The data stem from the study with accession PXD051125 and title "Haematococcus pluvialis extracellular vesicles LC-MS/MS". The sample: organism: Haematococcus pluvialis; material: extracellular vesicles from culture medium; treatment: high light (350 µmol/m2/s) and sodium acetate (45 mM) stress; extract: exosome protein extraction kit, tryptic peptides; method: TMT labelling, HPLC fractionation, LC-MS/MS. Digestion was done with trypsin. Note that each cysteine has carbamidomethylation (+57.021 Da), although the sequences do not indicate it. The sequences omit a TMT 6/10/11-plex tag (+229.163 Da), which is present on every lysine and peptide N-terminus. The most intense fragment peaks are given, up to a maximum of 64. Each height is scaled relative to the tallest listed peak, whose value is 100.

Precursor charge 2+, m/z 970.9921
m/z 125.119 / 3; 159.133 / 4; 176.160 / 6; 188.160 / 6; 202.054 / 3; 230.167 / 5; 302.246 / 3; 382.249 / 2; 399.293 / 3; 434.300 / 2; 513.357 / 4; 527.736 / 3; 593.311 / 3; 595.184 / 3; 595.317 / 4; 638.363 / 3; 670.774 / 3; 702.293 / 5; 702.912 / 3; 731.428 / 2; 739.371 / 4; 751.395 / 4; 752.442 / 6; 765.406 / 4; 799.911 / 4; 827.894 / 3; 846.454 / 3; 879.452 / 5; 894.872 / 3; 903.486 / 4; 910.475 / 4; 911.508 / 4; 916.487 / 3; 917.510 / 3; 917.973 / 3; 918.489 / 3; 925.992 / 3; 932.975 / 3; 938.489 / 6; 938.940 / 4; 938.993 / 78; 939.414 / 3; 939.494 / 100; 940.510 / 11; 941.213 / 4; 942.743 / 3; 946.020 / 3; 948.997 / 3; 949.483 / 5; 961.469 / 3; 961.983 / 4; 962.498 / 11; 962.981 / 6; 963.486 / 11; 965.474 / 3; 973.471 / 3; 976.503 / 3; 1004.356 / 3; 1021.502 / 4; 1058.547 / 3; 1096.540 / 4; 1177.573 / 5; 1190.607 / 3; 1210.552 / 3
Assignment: GILAM[+15.9949]DESNATCGK [very likely, 90%]
PTMs: oxidation on M5 | Formula: C74[13C]8H139N19[15N]2O28S2 | Calculated mass: 1939.9749 Da | Precursor error: -2.7 ppm | Explained intensity: 50% | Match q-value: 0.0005 | Precursor neutral mass: 1939.970 Da
Annotation: whole tag (230.167) | b3 (513.357) | y10-17(2+) (670.774) | b5 (731.428) | y5 (765.406) | y13(2+) (827.894) | b6 (846.454) | y6 (879.452) | prec-64(2+) (938.993) | prec-64(2+) 13C (939.494) | prec-18(2+) (961.983) | y9 (1210.552)